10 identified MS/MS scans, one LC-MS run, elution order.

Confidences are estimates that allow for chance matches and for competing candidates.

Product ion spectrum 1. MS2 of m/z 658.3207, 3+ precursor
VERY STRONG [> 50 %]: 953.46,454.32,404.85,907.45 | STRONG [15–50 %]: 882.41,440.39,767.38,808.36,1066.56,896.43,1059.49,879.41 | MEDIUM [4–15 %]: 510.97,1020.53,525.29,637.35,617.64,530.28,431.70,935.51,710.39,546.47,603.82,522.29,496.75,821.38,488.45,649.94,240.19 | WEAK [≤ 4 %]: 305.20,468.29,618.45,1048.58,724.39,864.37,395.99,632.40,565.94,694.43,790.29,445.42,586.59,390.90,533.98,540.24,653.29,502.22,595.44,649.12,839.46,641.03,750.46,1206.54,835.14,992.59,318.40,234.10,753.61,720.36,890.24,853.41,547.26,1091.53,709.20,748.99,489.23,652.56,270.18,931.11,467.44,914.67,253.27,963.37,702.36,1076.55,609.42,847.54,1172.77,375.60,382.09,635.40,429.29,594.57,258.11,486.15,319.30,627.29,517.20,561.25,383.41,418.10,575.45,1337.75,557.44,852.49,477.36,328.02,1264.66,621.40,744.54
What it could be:
  LRHDN(+0.98)GNVIADGGQGYASK (very likely, 95%)
Elemental formula: C82H129N27O30; Bonds covered: 14 of 18; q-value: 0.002; Stretches of unproven order: L1-D4, S18-K19
Identified fragments:
* 234.10 = y2
* 305.20 = y3
* 404.85 = b7++
* 454.32 = b8++
* 468.29 = y4
* 510.97 = b9++
* 522.29 = b4
* 525.29 = y5
* 533.98 = y11++
* 546.47 = b10++
* 603.82 = b11++
* 632.40 = b12++
* 637.35 = b5
* 653.29 = y6
* 694.43 = b6
* 710.39 = y7
* 750.46 = y8-NH3
* 753.61 = b15++
* 767.38 = y8
* 790.29 = b7-H2O
* 808.36 = b7
* 835.14 = b16++
* 864.37 = y9-H2O
* 879.41 = a8
* 882.41 = y9
* 907.45 = b8
* 953.46 = y10
* 1020.53 = b9
* 1066.56 = y11
* 1206.54 = b11

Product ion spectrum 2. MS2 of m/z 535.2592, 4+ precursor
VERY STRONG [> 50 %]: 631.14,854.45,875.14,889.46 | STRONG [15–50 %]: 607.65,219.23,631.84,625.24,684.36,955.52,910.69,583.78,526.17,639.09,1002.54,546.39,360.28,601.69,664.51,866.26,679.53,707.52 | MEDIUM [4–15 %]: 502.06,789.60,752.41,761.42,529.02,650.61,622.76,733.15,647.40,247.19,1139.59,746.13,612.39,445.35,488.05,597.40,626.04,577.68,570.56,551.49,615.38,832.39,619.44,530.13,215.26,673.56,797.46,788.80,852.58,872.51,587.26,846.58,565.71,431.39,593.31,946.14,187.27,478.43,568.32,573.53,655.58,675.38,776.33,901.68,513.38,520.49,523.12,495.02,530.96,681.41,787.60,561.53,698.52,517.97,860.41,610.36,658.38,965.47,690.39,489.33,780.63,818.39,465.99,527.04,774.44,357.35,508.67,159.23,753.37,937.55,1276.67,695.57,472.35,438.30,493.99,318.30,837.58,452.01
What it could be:
  FVAAGDYHHHLGANTWQGR picked at isotope +1 (near certain, 99%)
Elemental formula: C96H133N31O26; Bonds covered: 15 of 18; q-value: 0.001; Stretches of unproven order: F1-V2, Q17-R19
Identified fragments:
* 159.23 = immonium W
* 219.23 = a2
* 247.19 = b2
* 318.30 = b3
* 360.28 = y3
* 431.39 = b8++
* 445.35 = y8++
* 502.06 = y9++
* 546.39 = y4
* 568.32 = b10++
* 570.56 = y10++
* 583.78 = y15+++
* 607.65 = y16+++
* 625.24 = b11++
* 631.14 = y17+++
* 639.09 = y11++
* 647.40 = y5
* 707.52 = y12++
* 746.13 = b14++
* 761.42 = y6
* 788.80 = y13++
* 832.39 = y7
* 846.58 = y14++
* 872.51 = y8-NH3
* 875.14 = y15++
* 889.46 = y8
* 910.69 = y16++
* 946.14 = y17++
* 1002.54 = y9
* 1139.59 = y10
* 1276.67 = y11

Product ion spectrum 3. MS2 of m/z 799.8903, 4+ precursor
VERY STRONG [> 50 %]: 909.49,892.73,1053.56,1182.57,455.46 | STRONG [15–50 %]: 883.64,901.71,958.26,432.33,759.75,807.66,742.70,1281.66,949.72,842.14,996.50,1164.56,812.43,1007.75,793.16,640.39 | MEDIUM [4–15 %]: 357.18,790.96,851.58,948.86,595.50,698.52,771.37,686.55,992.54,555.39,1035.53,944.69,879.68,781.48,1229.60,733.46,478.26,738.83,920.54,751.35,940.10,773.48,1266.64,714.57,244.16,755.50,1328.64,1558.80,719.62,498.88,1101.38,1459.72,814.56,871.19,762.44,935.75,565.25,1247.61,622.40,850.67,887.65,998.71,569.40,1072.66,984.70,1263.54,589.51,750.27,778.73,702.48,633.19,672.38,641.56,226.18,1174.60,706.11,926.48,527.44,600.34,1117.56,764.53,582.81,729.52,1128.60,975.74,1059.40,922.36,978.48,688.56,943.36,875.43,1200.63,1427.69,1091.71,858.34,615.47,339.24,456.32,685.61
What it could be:
  DKIVVMQGGYHGAQESTLVEGSPGDAHPSTK picked at isotope +1 (near certain, 99%)
Elemental formula: C136H215N39O48S; Bonds covered: 19 of 30; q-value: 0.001; Stretches of unproven order: D1-K2, G8-H11, G12-A13, Q14-E15, S16-T17, P28-K31
Identified fragments:
* 226.18 = b2-H2O
* 244.16 = b2
* 339.24 = b3-H2O
* 357.18 = b3
* 432.33 = y4
* 455.46 = y9++
* 498.88 = y10++
* 555.39 = b5
* 569.40 = y5
* 622.40 = y6-H2O
* 640.39 = y6
* 641.56 = y6 13C
* 686.55 = b6
* 755.50 = y7
* 807.66 = b15++
* 812.43 = y8
* 814.56 = b7
* 842.14 = b16-H2O++
* 892.73 = b17-H2O++
* 901.71 = b17++
* 909.49 = y9
* 920.54 = y18++
* 958.26 = b18++
* 978.48 = y10-H2O
* 984.70 = y20++
* 996.50 = y10
* 1007.75 = b19++
* 1035.53 = y11-H2O
* 1053.56 = y11
* 1164.56 = y12-H2O
* 1182.57 = y12
* 1200.63 = a11
* 1263.54 = y13-H2O
* 1281.66 = y13

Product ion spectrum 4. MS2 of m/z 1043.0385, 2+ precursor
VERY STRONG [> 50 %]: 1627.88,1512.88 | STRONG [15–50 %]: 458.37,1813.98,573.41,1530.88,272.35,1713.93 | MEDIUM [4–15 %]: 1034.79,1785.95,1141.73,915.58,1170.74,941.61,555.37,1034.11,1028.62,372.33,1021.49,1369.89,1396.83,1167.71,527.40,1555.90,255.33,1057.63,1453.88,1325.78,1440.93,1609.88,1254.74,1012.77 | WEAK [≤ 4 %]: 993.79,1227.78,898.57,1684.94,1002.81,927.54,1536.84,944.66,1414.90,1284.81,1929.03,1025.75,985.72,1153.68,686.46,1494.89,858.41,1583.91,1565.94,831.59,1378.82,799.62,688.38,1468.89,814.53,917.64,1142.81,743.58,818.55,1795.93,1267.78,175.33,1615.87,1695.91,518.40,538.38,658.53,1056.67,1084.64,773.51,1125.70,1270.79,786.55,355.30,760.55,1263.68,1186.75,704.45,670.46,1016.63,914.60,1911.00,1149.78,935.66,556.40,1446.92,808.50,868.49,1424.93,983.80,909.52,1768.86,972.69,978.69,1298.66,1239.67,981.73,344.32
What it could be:
  GGTRPYGAALLIGGIDN(+0.98)GEPR (near certain, 99%)
Elemental formula: C90H145N27O30; Bonds covered: 15 of 20; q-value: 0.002; Stretches of unproven order: G1-R4, P5-Y6, P20-R21
Identified fragments:
* 255.33 = y2-NH3
* 272.35 = y2
* 355.30 = b4-NH3
* 372.33 = b4
* 458.37 = y4
* 555.37 = y5-H2O
* 573.41 = y5
* 688.38 = y6
* 814.53 = b9-NH3
* 831.59 = b9
* 858.41 = y8
* 915.58 = y9
* 927.54 = b10-NH3
* 944.66 = b10
* 1028.62 = y10
* 1034.11 = p-H2O++
* 1057.63 = b11
* 1141.73 = y11
* 1153.68 = b12-NH3
* 1170.74 = b12
* 1227.78 = b13
* 1254.74 = y12
* 1284.81 = b14
* 1325.78 = y13
* 1369.89 = a15
* 1378.82 = y14-H2O
* 1396.83 = y14
* 1453.88 = y15
* 1494.89 = b16-H2O
* 1512.88 = b16
* 1609.88 = b17-H2O
* 1627.88 = b17
* 1684.94 = b18
* 1713.93 = y17
* 1785.95 = a19
* 1813.98 = b19

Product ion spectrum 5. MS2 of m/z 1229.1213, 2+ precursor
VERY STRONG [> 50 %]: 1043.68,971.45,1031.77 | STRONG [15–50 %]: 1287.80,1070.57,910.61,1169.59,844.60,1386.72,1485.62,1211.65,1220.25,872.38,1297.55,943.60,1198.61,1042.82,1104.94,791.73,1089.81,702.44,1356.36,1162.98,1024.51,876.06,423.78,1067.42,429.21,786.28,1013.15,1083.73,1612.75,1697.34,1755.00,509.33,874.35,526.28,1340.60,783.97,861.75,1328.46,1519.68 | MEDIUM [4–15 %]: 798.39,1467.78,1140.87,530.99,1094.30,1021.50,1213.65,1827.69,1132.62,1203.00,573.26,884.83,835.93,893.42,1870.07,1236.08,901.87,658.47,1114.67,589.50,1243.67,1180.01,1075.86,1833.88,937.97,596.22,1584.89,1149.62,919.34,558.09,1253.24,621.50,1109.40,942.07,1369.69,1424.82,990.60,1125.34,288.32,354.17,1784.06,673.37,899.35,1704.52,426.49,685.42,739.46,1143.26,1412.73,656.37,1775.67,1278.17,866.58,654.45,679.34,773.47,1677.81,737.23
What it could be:
  YLDEVDHVVVGADSIAADGGVINK picked at isotope +1 (near certain, 99%)
Elemental formula: C107H170N28O38; Bonds covered: 11 of 23; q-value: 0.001; Stretches of unproven order: Y1-D6, G11-A12, S14-I15, G19-K24
Identified fragments:
* 702.44 = y7
* 773.47 = y8
* 844.60 = y9
* 861.75 = y18++
* 872.38 = b7
* 943.60 = a8
* 971.45 = b8
* 1070.57 = b9
* 1169.59 = b10
* 1198.61 = a11
* 1213.65 = y13-NH3
* 1287.80 = y14
* 1297.55 = b12
* 1369.69 = y15-NH3
* 1386.72 = y15
* 1412.73 = b13
* 1467.78 = y16-H2O
* 1485.62 = y16
* 1584.89 = y17
* 1612.75 = b15
* 1755.00 = b17
* 1870.07 = b18

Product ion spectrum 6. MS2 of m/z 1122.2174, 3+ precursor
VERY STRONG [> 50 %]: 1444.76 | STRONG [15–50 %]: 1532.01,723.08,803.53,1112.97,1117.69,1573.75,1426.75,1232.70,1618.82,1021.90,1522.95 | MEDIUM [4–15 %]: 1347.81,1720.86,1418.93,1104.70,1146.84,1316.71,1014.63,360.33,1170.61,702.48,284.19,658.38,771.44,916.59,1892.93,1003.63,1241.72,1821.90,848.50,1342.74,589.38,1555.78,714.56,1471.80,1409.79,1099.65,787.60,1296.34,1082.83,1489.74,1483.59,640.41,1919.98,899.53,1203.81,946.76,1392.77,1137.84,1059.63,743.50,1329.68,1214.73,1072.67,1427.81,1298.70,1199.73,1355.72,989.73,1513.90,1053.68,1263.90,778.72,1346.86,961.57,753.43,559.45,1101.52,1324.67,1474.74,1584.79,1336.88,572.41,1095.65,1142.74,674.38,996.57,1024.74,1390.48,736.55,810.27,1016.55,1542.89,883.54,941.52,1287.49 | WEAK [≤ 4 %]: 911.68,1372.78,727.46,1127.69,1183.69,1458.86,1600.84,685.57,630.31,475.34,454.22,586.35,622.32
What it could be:
  STLPEGSTWIKDGVATFEPDDNSLTLNDGRK picked at isotope +1 (near certain, 99%)
Elemental formula: C145H227N39O53; Bonds covered: 24 of 30; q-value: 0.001; Stretches of unproven order: S1-L3, P4-E5, W9-I10, G29-K31
Identified fragments:
* 360.33 = y3
* 475.34 = y4
* 559.45 = y10++
* 572.41 = y5-NH3
* 589.38 = y5
* 658.38 = b12++
* 674.38 = y12++
* 702.48 = y6
* 723.08 = y13++
* 736.55 = b14++
* 787.60 = y14++
* 803.53 = y7
* 899.53 = y8-NH3
* 911.68 = y16++
* 916.59 = y8
* 941.52 = b9-H2O
* 996.57 = y18++
* 1003.63 = y9
* 1021.90 = y28+++
* 1072.67 = b10
* 1082.83 = y20++
* 1099.65 = y10-H2O
* 1117.69 = y10
* 1146.84 = y21++
* 1183.69 = b11-NH3
* 1214.73 = y11-H2O
* 1232.70 = y11
* 1296.34 = y23++
* 1298.70 = b12-NH3
* 1329.68 = y12-H2O
* 1346.86 = y24++
* 1347.81 = y12
* 1355.72 = b13-NH3
* 1372.78 = b13
* 1390.48 = y25++
* 1409.79 = y26-H2O++
* 1418.93 = y26++
* 1426.75 = y13-H2O
* 1444.76 = y13
* 1471.80 = b14
* 1522.95 = y28-H2O++ or b29-NH3++
* 1532.01 = y28++
* 1542.89 = b15
* 1555.78 = y14-H2O
* 1573.75 = y14
* 1720.86 = y15
* 1821.90 = y16
* 1892.93 = y17
* 1919.98 = b18

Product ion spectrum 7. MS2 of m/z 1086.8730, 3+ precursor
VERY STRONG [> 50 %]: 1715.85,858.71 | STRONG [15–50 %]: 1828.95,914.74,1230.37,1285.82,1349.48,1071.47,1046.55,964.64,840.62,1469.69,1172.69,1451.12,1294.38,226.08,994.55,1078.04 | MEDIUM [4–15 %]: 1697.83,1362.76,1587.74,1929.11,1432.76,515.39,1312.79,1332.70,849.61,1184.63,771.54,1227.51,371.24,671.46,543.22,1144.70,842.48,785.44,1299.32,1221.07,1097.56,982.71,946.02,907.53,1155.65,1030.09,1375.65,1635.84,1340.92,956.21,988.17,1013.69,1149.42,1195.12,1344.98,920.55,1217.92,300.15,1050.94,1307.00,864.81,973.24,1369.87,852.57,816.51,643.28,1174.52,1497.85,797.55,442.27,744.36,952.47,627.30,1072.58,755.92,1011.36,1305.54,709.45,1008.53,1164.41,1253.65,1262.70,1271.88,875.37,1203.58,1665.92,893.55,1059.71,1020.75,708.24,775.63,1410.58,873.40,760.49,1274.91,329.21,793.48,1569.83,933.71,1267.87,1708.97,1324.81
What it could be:
  ATAIDAQQNGFNVVLPQEC(+57.02)VFDRIEASHK picked at isotope +1 (near certain, 99%)
Elemental formula: C141H221N41O46S; Bonds covered: 12 of 28; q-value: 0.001; Stretches of unproven order: A1-I4, D5-A6, N9-G10, N12-V13, P16-D22, R23-E25, S27-K29
Identified fragments:
* 226.08 = b3-H2O
* 329.21 = a4
* 371.24 = y3
* 442.27 = y4
* 543.22 = b6
* 671.46 = b7
* 840.62 = y7
* 849.61 = y14-H2O++
* 858.71 = y14++
* 914.74 = y15++
* 952.47 = b10-H2O
* 964.64 = y16++
* 1071.47 = y18++
* 1144.70 = y19++
* 1184.63 = y10-NH3
* 1203.58 = a12
* 1230.37 = y21++
* 1294.38 = y22++
* 1312.79 = b13-H2O
* 1451.12 = y25++
* 1715.85 = y14
* 1828.95 = y15

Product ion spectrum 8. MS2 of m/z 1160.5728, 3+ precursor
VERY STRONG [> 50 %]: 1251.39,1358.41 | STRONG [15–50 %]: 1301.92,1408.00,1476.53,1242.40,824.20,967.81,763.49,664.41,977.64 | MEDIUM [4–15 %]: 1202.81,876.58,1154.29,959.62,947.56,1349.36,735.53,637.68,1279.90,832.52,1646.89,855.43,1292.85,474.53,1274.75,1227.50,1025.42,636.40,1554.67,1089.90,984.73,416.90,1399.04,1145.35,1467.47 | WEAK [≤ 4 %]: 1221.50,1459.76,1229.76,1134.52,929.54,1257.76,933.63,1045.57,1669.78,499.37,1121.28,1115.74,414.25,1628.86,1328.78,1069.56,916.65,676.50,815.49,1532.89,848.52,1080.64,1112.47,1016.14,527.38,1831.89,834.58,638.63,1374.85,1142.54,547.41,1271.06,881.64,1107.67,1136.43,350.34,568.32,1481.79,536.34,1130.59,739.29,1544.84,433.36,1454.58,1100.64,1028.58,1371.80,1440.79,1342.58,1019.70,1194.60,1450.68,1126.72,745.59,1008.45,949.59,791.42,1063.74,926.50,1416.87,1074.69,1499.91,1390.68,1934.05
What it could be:
  AGVGEIHVLTPPEEDTADAVSDVIDDREATLSR picked at isotope +2 (near certain, 99%)
Elemental formula: C146H237N41O57; Bonds covered: 15 of 32; Stretches of unproven order: A1-E5, P12-D15, T16-A17, A19-D22, V23-D25, A29-R33
Identified fragments:
* 414.25 = b5
* 416.90 = y7++
* 499.37 = a6
* 527.38 = b6
* 547.41 = y5
* 636.40 = a7
* 664.41 = b7
* 676.50 = y6
* 735.53 = a8
* 763.49 = b8
* 815.49 = y7-NH3
* 824.20 = y15++
* 832.52 = y7
* 848.52 = a9
* 876.58 = b9
* 881.64 = y16++
* 916.65 = b18++
* 929.54 = y8-H2O
* 947.56 = y8
* 959.62 = b10-H2O
* 967.81 = y18++
* 977.64 = b10
* 1074.69 = b11
* 1080.64 = y20-H2O++
* 1202.81 = y22++
* 1242.40 = y23-H2O++
* 1251.39 = y23++
* 1274.75 = y11
* 1301.92 = y24++
* 1349.36 = y25-H2O++
* 1358.41 = y25++
* 1408.00 = y26++
* 1459.76 = y13-NH3
* 1476.53 = y27++
* 1532.89 = y28++
* 1544.84 = b15
* 1628.86 = y15-H2O
* 1646.89 = y15
* 1831.89 = b18
* 1934.05 = y18

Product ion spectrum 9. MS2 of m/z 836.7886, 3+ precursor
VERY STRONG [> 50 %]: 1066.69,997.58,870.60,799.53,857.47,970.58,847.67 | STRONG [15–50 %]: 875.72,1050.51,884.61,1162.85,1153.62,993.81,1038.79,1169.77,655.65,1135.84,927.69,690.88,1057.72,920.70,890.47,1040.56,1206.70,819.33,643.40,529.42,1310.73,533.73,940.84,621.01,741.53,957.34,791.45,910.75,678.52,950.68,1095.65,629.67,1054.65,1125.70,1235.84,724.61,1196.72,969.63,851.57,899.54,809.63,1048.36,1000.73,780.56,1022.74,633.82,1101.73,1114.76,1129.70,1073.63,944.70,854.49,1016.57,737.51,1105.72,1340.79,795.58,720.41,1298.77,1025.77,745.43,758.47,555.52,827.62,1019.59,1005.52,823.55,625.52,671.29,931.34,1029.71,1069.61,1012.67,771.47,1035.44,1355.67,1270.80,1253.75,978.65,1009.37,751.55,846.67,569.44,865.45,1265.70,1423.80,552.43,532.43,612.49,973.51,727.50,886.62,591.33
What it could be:
  AM(+15.99)LAEPEVLLLDEPVAGVNPTLAK picked at isotope +2 (near certain, 98%)
Elemental formula: C112H188N26O36S; Bonds covered: 11 of 23; Stretches of unproven order: A1-E7, D12-E13, G17-V18, P20-K24
Identified fragments:
* 529.42 = y5
* 643.40 = y6
* 758.47 = b7
* 799.53 = y8
* 819.33 = b15++
* 854.49 = b16++
* 857.47 = b8
* 870.60 = y9
* 969.63 = y10
* 970.58 = b9
* 1066.69 = y11
* 1196.72 = b11
* 1310.73 = y13
* 1423.80 = y14

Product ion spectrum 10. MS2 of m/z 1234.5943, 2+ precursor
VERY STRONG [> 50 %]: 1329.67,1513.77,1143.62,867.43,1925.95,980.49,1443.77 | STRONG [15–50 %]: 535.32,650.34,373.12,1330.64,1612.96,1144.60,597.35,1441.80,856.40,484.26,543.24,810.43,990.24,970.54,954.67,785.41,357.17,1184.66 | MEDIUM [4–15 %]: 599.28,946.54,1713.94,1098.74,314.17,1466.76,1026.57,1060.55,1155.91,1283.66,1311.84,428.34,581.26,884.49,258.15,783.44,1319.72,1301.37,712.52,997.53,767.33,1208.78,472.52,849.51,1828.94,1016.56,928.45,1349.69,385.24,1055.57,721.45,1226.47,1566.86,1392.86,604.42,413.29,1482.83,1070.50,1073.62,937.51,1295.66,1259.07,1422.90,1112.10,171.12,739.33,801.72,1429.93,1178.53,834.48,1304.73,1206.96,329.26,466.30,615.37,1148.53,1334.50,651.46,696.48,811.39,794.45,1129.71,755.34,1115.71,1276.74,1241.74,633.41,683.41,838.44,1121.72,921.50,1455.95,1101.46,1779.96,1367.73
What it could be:
  AVADADPDTVALWYLGC(+57.02)N(+0.98)GFAIK (near certain, 99%)
Elemental formula: C112H166N26O35S; Bonds covered: 16 of 22; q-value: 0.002; Stretches of unproven order: A1-V2, A3-D4, G19-K23
Identified fragments:
* 171.12 = b2
* 329.26 = a4
* 357.17 = b4
* 428.34 = b5
* 535.32 = y5
* 543.24 = b6
* 650.34 = y6
* 651.46 = y6 13C
* 755.34 = b8
* 810.43 = y7
* 811.39 = y7 13C
* 838.44 = b9-H2O
* 849.51 = y8-H2O
* 856.40 = b9
* 867.43 = y8
* 937.51 = b10-H2O
* 980.49 = y9
* 1026.57 = b11
* 1143.62 = y10
* 1144.60 = y10 13C
* 1329.67 = y11
* 1330.64 = y11 13C
* 1513.77 = y13
* 1612.96 = y14
* 1713.94 = y15
* 1828.94 = y16
* 1925.95 = y17

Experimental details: The study cultivates the Antarctic nanohaloarchaeon Candidatus Nanohaloarchaeum antarcticus and shows it depends on the haloarchaeal host Halorubrum lacusprofundi. Proteomics of an enrichment co-culture rich in the nanohaloarchaeon assessed its metabolic pathways and the very large SPEARE protein. Protein from one culture was separated by gel electrophoresis into molecular-weight slices, and each slice was analysed. Conditions of this sample: run type: fraction series; organism: Candidatus Nanohaloarchaeum antarcticus with Halorubrum lacusprofundi (enrichment co-culture); material: cells (whole cell protein extract); extract: SDS-PAGE gel slice, in-gel trypsin digest; fraction: gel slice below 52 kDa. Proteins were cut into peptides with trypsin. Run on Orbitrap Fusion Lumos. Low-resolution MS/MS; allow 0.5 m/z on fragment masses.